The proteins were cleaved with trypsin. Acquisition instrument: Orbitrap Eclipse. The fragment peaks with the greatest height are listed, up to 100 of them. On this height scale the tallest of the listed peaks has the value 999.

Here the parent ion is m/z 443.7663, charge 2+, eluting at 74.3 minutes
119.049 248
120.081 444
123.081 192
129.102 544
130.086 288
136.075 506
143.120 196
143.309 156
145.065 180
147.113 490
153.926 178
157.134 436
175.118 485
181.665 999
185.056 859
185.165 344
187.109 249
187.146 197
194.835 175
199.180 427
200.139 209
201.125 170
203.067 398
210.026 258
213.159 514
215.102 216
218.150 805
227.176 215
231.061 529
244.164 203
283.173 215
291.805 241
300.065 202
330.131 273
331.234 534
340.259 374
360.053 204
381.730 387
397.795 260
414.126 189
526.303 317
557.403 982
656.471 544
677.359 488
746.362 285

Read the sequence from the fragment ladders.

Precursor (2+) at m/z 443.7663: neutral mass 885.518 Da.

y series, C-terminal end first, starting from the mass of water plus a proton (19.018):
y1 147.113: +128.095 = K
y2 218.150: +71.037 = A
y3 331.234: +113.084 = L/I
y5 557.403: +226.169 = tentatively L/I + L/I
y6 656.471: +99.068 = V
Subtracting the last y ion from MH+: 230.05 = tentatively D + D

b series | from N-terminus | start H+ (1.007):
b2 231.061: +230.054 = tentatively D + D
b3 330.131: +99.070 = V

Combined: [230.054]V[226.169]LAK. These steps give only the mass of each gap. Mass does not tell L from I, so L stands for either.

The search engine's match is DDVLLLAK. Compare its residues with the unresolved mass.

DD accounts for the 230.054 gap (calc. 230.054).
LL accounts for the 226.169 gap (calc. 226.168).
The peptide's calculated mass is 885.517 Da.

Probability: 0.99
Ion assignments:
y(1)	147.113
y(2)	218.150
y(3)	331.234
y(5)	557.403
y(6)	656.471
b(2)	231.061
b(3)	330.131
y(1)-H2O	129.102
y(1)-NH3	130.086
y(2)-H2O	200.139
y(2)-NH3	201.125
a(2)	203.067
int(LLL)	340.259